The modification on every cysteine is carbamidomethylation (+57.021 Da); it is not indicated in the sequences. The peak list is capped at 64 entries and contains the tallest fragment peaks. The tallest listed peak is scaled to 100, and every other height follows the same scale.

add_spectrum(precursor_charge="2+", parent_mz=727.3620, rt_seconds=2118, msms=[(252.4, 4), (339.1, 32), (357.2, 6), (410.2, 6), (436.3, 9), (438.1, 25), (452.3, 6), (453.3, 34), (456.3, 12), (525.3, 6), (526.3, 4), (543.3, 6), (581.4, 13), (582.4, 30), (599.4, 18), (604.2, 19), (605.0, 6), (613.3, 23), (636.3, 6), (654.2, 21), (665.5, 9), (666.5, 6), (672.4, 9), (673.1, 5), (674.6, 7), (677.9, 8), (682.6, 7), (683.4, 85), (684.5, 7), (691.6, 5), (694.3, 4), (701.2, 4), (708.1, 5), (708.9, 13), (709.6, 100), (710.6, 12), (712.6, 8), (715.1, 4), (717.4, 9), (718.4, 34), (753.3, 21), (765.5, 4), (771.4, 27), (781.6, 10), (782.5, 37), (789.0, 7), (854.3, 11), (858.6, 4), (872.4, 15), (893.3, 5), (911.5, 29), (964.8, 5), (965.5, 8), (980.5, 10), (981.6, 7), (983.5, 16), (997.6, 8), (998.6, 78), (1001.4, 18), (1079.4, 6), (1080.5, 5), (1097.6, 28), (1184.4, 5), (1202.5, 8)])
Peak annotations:
| m/z | ion |
|---|---|
| 252.4 | y2+ |
| 453.3 | y4+ |
| 582.4 | y5+ |
| 683.4 | y6+ |
| 782.5 | y7+ |
| 911.5 | y8+ |
| 998.6 | y9+ |
| 613.3 | y11++ |
| 357.2 | b3+ |
| 456.3 | b4+ |
| 543.3 | b5+ |
| 672.4 | b6+ |
| 771.4 | b7+ |
| 872.4 | b8+ |
| 1001.4 | b9+ |
| 1202.5 | b11+ |
| 436.3 | y4-NH3+ |
| 765.5 | y7-NH3+ |
| 980.5 | y9-H2O+ |
| 525.3 | b5-H2O+ |
| 983.5 | b9-H2O+ |
| 339.1 | y3+ or b3-H2O+ |
| 1097.6 | y10+ or b10-H2O+ |
| 718.4 | p-H2O++ |
| 684.5 | y6+ iso1 |
Call: EVQVSEVTENSAR[Label:13C(6)] (99%)
Precursor mass error: -3.9 ppm
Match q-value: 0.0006
Order not fixed by the main ion series: E1-V2, N10-S11, A12-R13

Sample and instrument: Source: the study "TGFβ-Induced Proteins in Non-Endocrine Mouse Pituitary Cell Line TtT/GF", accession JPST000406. Derived from Mus musculus. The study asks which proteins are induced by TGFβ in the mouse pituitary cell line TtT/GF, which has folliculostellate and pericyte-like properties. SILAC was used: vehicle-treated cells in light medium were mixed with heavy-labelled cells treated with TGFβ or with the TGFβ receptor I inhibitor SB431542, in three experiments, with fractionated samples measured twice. Sample details: strain: TtT/GF; material: cultured cells; silac mix: vehicle (light) and TGFβ (heavy); fraction: fraction 2. The digest was prepared with trypsin. Data were collected on LTQ Orbitrap. MS2 resolution: low (0.5 m/z tolerance).